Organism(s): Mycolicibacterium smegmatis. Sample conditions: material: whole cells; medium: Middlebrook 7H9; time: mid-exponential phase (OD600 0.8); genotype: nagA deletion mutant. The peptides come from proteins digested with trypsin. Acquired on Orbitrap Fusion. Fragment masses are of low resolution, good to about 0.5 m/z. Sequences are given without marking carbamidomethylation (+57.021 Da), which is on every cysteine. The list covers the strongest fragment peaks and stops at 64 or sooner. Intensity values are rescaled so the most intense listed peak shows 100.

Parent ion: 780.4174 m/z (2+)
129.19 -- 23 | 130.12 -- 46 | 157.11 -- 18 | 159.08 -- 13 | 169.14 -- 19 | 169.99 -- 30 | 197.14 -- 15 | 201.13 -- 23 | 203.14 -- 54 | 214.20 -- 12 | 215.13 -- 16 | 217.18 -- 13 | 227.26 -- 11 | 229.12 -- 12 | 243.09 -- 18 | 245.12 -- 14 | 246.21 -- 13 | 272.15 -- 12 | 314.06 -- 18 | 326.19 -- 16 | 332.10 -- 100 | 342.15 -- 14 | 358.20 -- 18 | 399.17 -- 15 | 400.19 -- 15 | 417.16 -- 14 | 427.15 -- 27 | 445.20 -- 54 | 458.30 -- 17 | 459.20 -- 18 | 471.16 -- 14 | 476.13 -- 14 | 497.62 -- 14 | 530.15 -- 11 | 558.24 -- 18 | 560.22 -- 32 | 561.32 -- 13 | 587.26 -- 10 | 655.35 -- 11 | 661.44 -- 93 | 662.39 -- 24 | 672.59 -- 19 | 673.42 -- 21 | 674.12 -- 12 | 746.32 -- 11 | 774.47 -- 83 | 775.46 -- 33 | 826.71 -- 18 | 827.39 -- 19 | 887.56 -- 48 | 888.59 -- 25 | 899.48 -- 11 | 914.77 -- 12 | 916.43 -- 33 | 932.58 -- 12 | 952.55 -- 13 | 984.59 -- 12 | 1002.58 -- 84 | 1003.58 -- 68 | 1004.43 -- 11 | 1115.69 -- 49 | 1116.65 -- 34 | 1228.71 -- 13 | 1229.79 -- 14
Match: SDELLDLITTNVAR 99%
Calculated mass: 1558.8203 Da
Explained intensity: 63%
Backbone bonds with an ion: 10 of 13
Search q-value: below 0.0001
From protein: Pyruvate dehydrogenase [ubiquinone] (poxB, A0QZB5)
Location: 559-572
Neutral mass: 1558.820 Da
Marked peaks:
246.21,y2
459.20,y4
560.22,y5
661.44,y6
774.47,y7
887.56,y8
1002.58,y9
1115.69,y10
1228.71,y11
203.14,b2
332.10,b3
445.20,b4
558.24,b5
673.42,b6
899.48,b8
157.11,y1-H2O
229.12,y2-NH3
984.59,y9-H2O
314.06,b3-H2O
427.15,b4-H2O
655.35,b6-H2O
417.16,a4
561.32,y5 13C
662.39,y6 13C
775.46,y7 13C
888.59,y8 13C
1003.58,y9 13C
1116.65,y10 13C